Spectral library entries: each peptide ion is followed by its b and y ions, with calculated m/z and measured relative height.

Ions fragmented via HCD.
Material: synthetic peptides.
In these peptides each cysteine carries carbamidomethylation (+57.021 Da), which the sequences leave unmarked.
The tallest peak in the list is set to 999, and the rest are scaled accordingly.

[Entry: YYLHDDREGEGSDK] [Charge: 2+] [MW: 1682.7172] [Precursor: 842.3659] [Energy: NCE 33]
147.113:236 (y(1))
262.140:214 (y(2))
327.134:802 (b(2))
349.172:125 (y(3))
406.193:216 (y(4))
535.236:65 (y(5))
577.277:119 (b(4))
592.257:148 (y(6))
622.761:999 (y(11) 2+)
639.773:49 (b(10) 2+)
679.303:908 (y(12) 2+)
692.304:132 (b(5))
721.300:45 (y(7))
760.834:370 (y(13) 2+)
769.313:315 (b(13) 2+)
807.331:97 (b(6))
877.401:328 (y(8))
992.428:519 (y(9))
1092.474:79 (b(8))
1107.455:648 (y(10))
1149.496:60 (b(9))
1244.514:732 (y(11))
1278.539:182 (b(10))
1335.560:56 (b(11))
1357.598:415 (y(12))
1537.619:129 (b(13))
END

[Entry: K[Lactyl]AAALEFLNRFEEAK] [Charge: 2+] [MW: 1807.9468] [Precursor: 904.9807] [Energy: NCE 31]
147.113:397 (y(1))
218.150:576 (y(2))
272.160:606 (b(2))
343.198:999 (b(3))
347.193:90 (y(3))
414.235:291 (b(4))
476.235:37 (y(4))
527.319:96 (b(5))
593.833:62 (b(10) 2+)
623.304:111 (y(5))
656.361:101 (b(6))
667.367:10 (b(11) 2+)
733.886:53 (y(12) 2+)
779.405:98 (y(6))
796.409:48 (b(13) 2+)
803.430:44 (b(7))
804.923:26 (y(14) 2+)
831.928:74 (b(14) 2+)
893.448:291 (y(7))
1006.532:219 (y(8))
1153.600:361 (y(9))
1282.643:243 (y(10))
1395.727:117 (y(11))
1466.764:49 (y(12))
1537.801:71 (y(13))
1591.812:72 (b(13))
END

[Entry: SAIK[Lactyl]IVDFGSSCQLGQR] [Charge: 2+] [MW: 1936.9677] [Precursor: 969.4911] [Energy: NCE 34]
159.076:96 (b(2))
175.119:609 (y(1))
272.160:168 (b(3))
303.178:140 (y(2))
472.277:423 (b(4))
473.283:260 (y(4))
585.361:366 (b(5))
992.458:133 (y(9))
1090.578:999 (b(10))
END

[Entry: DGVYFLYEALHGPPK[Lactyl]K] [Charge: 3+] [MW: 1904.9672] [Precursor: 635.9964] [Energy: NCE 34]
147.113:256 (y(1))
173.056:329 (b(2))
272.124:770 (b(3))
347.229:139 (y(2))
368.211:189 (y(6) 2+)
424.753:57 (y(7) 2+)
435.187:71 (b(4))
444.282:247 (y(3))
460.272:133 (y(8) 2+)
524.793:140 (y(9) 2+)
541.334:761 (y(4))
598.356:999 (y(5))
606.325:584 (y(10) 2+)
662.867:403 (y(11) 2+)
735.415:628 (y(6))
736.401:401 (y(12) 2+)
817.932:185 (y(13) 2+)
848.499:212 (y(7))
919.536:418 (y(8))
1048.579:492 (y(9))
1211.642:687 (y(10))
1324.726:280 (y(11))
1471.794:68 (y(12))
END

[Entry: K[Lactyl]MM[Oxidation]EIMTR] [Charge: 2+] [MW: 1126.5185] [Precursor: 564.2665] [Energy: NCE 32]
175.119:343 (y(1))
276.167:231 (y(2))
332.164:345 (b(2))
398.688:32 (y(6) 2+)
407.207:691 (y(3))
464.208:119 (y(7) 2+)
479.199:254 (b(3))
520.291:544 (y(4))
608.242:143 (b(4))
649.334:720 (y(5))
721.326:94 (b(5))
796.369:999 (y(6))
927.410:520 (y(7))
END

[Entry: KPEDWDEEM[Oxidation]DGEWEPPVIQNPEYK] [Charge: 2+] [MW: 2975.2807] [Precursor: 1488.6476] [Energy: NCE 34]
147.113:66 (y(1))
226.155:151 (b(2))
310.176:630 (y(2))
470.225:126 (b(4))
536.271:800 (y(4))
650.314:227 (y(5))
771.331:170 (b(6))
778.373:215 (y(6))
891.457:229 (y(7))
1029.416:214 (b(8))
1184.631:999 (y(10))
END

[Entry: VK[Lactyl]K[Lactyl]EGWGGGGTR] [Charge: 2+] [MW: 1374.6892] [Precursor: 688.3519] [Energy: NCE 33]
175.119:69 (y(1))
276.167:12 (y(2))
300.192:322 (b(2))
333.188:14 (y(3))
390.210:29 (y(4))
447.231:52 (y(5))
500.308:131 (b(3))
504.252:268 (y(6))
538.760:32 (y(10) 2+)
629.350:9 (b(4))
638.818:87 (y(11) 2+)
690.332:102 (y(7))
747.353:477 (y(8))
876.396:643 (y(9))
1076.512:999 (y(10))
1276.628:36 (y(11))
END